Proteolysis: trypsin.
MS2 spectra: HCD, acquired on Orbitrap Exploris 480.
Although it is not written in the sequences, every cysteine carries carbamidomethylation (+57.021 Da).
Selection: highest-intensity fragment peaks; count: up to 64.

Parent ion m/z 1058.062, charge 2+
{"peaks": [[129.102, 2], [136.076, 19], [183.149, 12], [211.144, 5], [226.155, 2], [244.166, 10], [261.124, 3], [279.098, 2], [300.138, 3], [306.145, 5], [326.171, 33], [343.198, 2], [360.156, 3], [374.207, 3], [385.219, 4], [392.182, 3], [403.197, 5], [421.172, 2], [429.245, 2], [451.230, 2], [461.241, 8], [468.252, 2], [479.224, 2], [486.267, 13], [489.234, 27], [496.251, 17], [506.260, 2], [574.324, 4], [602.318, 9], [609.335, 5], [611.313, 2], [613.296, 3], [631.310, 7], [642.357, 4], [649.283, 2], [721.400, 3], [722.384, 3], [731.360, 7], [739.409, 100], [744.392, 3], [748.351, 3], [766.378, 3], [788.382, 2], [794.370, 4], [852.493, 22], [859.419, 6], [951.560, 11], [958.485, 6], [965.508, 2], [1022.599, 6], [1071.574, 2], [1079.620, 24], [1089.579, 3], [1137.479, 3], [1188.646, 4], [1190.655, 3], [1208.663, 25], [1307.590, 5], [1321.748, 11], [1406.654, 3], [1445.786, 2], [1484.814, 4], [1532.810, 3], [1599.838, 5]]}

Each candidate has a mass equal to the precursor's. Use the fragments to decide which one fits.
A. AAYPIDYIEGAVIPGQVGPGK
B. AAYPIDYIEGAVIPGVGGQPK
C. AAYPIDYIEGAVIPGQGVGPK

B (AAYPIDYIEGAVIPGVGGQPK).

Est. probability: 99%
Peak assignments:
m/z 739.409: y8
m/z 326.171: int. PID
m/z 489.234: int. YPID
m/z 1208.663: y13
m/z 1079.620: y12
m/z 852.493: y9
m/z 136.076: Imm-Y
m/z 496.251: int. PGVGGQ
m/z 486.267: y5
m/z 183.149: int. PI-CO
m/z 1321.748: y14
m/z 951.560: y10
m/z 244.166: y2
m/z 602.318: int. PIDYI
m/z 731.360: int. PIDYIE
m/z 631.310: b6
m/z 1022.599: y11
m/z 403.197: b4
m/z 211.144: int. PI
m/z 1599.838: y16
m/z 306.145: b3
m/z 1484.814: y15
m/z 794.370: b7
m/z 642.357: y7
m/z 613.296: b6-H2O
m/z 722.384: y8-NH3
m/z 261.124: int. YP
m/z 766.378: a7
m/z 392.182: int. IDY
m/z 374.207: int. YPI
m/z 1190.655: y13-H2O
m/z 129.102: y1-H2O
m/z 429.245: y4
m/z 279.098: int. DY
m/z 226.155: y2-H2O